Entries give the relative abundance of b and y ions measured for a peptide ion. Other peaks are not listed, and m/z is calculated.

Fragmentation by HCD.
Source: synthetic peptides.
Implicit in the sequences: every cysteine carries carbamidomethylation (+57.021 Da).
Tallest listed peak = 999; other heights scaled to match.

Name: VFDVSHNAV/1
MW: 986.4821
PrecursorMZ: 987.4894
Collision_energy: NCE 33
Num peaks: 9
247.144 230 b2
303.166 140 y3
362.171 999 b3
440.225 819 y4
527.257 270 y5
548.271 130 b5
685.330 400 b6
799.373 689 b7
870.410 430 b8

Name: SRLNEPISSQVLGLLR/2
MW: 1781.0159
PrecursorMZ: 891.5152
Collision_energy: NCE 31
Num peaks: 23
175.119 719 y1
244.140 200 b2
357.224 70 b3
458.309 100 y4
471.267 70 b4
556.788 80 b10++
571.393 130 y5
591.864 70 y11++
600.310 599 b5
670.461 60 y6
691.375 120 b13++
810.447 120 b7
897.479 70 b8
972.584 270 y9
1112.569 170 b10
1182.720 999 y11
1211.638 100 b11
1311.763 130 y12
1324.722 110 b12
1381.743 120 b13
1425.806 100 y13
1538.890 110 y14
1607.911 110 b15

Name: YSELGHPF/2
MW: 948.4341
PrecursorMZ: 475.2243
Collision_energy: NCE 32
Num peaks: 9
251.103 330 b2
263.139 999 y2
380.145 70 b3
400.198 160 y3
457.219 300 y4
570.303 350 y5
687.310 40 b6
699.346 340 y6
786.378 749 y7

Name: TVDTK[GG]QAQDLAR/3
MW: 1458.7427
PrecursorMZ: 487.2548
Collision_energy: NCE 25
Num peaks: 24
175.119 60 y1
201.123 360 b2
246.156 80 y2
301.666 10 y5++
316.150 40 b3
330.172 10 b5++
337.185 10 y6++
359.240 100 y3
394.201 10 b6++
401.214 10 y7++
417.198 10 b4
429.719 20 b7++
474.267 290 y4
522.283 270 y8++
572.807 210 y9++
602.326 300 y5
630.321 999 y10++
659.336 30 b5
673.363 390 y6
679.855 80 y11++
787.394 30 b6
801.421 270 y7
858.432 20 b7
1043.559 30 y8

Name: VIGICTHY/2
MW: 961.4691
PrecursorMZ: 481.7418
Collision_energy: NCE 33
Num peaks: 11
182.081 70 y1
213.160 200 b2
270.181 90 b3
319.140 549 y2
347.155 10 y5++
420.188 200 y3
432.208 50 y7++
580.218 300 y4
693.302 70 y5
750.324 999 y6
863.408 120 y7

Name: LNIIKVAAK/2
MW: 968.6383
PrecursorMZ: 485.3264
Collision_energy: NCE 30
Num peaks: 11
147.113 70 y1
228.134 999 b2
341.218 290 b3
371.763 50 y7++
428.784 110 y8++
454.302 30 b4
516.350 589 y5
629.434 739 y6
742.519 579 y7
752.503 10 b7
856.561 250 y8

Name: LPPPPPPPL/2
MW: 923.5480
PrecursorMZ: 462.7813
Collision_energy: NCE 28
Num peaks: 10
132.102 929 y1
211.144 350 b2
229.155 999 y2
326.207 589 y3
405.250 480 b4
423.260 180 y4
502.302 919 b5
520.313 529 y5
599.355 649 b6
696.408 180 b7

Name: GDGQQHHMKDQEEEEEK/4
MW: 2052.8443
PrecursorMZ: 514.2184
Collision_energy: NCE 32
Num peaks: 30
147.113 130 y1
173.056 200 b2
230.077 20 b3
276.155 170 y2
380.660 10 b7++
405.198 50 y3
477.873 40 y11+++
507.544 20 b13+++
523.560 70 y12+++
534.241 150 y4
566.246 40 y13+++
567.741 10 b10++
582.257 40 y9++
608.932 40 y14+++
623.253 40 b6
627.939 999 y15+++
631.770 30 b11++
636.587 20 b16+++
647.777 60 y10++
663.283 120 y5
666.282 120 y16+++
696.292 20 b12++
716.306 140 y11++
760.813 40 b13++
784.836 80 y12++
792.326 60 y6
825.334 30 b14++
848.865 40 y13++
920.384 30 y7
1035.411 50 y8